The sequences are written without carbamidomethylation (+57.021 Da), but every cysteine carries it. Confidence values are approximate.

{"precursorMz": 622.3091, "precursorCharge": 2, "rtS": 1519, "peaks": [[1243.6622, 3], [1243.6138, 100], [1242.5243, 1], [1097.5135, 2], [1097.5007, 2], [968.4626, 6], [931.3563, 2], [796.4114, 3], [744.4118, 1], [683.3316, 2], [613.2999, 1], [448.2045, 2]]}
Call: Y(ph)RVLAIGDEK
ID confidence: fairly confident, 90%
Mods: phosphorylation on Y1 | Calculated monoisotopic mass: 1242.6010 Da | Share of listed intensity explained: 93% | Backbone bonds with an ion: 4 of 9 | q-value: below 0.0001 | Source protein: General transcription factor 3C polypeptide 1 (GTF3C1, Q12789) | Protein positions: 1400-1409 | Measured neutral mass: 1242.604 Da
Fragment annotation:
y4 448.2045
p-H2O++ 613.2999
b5 683.3316
b6 796.4114
b8 968.4626
b9 1097.5007
p 1243.6138

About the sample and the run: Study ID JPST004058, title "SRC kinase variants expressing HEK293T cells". The specimen is from Homo sapiens. Sample conditions: strain: HEK293T; material: cell lysate; extract: TiO2 phosphopeptide enrichment. Digest: trypsin.